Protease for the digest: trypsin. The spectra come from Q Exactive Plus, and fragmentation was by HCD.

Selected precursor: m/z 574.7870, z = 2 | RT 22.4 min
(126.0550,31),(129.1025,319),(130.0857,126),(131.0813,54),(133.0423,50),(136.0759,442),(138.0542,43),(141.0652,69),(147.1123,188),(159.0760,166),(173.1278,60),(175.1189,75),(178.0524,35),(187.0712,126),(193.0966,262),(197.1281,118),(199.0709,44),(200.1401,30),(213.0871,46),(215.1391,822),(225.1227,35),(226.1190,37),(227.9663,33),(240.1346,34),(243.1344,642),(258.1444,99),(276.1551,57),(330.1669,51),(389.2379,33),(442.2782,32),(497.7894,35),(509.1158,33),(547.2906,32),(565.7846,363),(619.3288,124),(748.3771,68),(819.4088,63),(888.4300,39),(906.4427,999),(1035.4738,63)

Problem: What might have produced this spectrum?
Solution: LESAETELEK
ID confidence: 99%

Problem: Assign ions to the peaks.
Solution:
129.1025 → y1-H2O
130.0857 → y1-NH3
131.0813 → int. SA-CO
141.0652 → int. SA-H2O
147.1123 → y1
159.0760 → int. SA
215.1391 → a2
225.1227 → b2-H2O
243.1344 → b2
258.1444 → y2-H2O
276.1551 → y2
330.1669 → b3
389.2379 → y3
565.7846 → prec-H2O++
619.3288 → y5
748.3771 → y6
819.4088 → y7
888.4300 → y8-H2O
906.4427 → y8
1035.4738 → y9

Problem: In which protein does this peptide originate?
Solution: Lamin-like protein (lmnB, Q54HI5), residues 150 to 159.